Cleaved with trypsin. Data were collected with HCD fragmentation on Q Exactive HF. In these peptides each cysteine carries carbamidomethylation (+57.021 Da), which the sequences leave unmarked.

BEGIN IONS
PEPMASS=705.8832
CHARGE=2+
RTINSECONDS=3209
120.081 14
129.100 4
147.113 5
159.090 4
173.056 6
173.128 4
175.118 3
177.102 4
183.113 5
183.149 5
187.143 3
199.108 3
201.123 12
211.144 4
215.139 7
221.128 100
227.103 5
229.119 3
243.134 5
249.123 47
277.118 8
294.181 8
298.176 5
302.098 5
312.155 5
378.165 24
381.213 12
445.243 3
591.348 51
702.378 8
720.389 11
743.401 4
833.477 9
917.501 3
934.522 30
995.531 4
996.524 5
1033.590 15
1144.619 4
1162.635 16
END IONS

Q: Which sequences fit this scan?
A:
1. TFEVTLEPLSFK - high

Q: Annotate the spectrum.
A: 120.081 immonium F | 147.113 y1 | 173.128 internal VT-CO | 183.113 internal VT-H2O | 183.149 internal PL-CO | 187.143 internal TL-CO | 199.108 internal EP-CO | 201.123 internal VT | 211.144 internal PL | 215.139 internal TL | 221.128 a2 | 227.103 internal EP | 229.119 internal EV | 243.134 internal LE | 249.123 b2 | 277.118 internal FE | 294.181 y2 | 298.176 internal PLS | 378.165 b3 | 381.213 y3 | 445.243 internal PLSF | 591.348 y5 | 702.378 y6-H2O | 720.389 y6 | 833.477 y7 | 917.501 y8-NH3 | 934.522 y8 | 1033.590 y9 | 1144.619 y10-H2O | 1162.635 y10

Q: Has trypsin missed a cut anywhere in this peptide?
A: No missed sites.

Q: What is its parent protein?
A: Coagulation factor XIII A chain (F13A1, F1MW44), residues 573 to 584.

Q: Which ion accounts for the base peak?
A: m/z 221.128 is assigned as a2, that is, the first 2 residues (TF), charge 1+, minus CO.